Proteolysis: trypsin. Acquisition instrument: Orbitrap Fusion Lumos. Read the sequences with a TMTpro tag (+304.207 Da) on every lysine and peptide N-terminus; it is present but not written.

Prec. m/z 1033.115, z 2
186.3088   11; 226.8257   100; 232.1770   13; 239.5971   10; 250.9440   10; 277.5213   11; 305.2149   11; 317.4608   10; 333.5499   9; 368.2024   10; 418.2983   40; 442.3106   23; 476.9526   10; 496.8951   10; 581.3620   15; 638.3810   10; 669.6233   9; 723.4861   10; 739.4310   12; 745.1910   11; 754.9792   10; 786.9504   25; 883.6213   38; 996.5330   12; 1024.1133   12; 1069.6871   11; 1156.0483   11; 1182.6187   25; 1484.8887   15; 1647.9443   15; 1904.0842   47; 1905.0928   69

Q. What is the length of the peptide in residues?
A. A total of 10 residues.

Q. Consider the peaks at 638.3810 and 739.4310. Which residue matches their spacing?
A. The two peaks differ by 101.0500; this matches threonine (T), residue mass 101.0477.

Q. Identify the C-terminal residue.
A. It is lysine (K).

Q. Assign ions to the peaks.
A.
ion	m/z
cleaved tag	305.2149
b1	418.2983
b2	581.3620
b3	638.3810
b4	739.4310
y2	883.6213
b6	996.5330
prec-H2O++	1024.1133
y4	1069.6871
b8	1182.6187
y8	1484.8887
y9	1647.9443

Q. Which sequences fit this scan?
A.
* IYGTAWADKK (confidence 0.99)

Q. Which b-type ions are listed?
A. b1, b2, b3, b4, b6 and b8.

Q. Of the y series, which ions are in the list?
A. y2, y4, y8 and y9.

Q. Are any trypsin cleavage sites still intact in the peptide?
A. n = 1; after K9.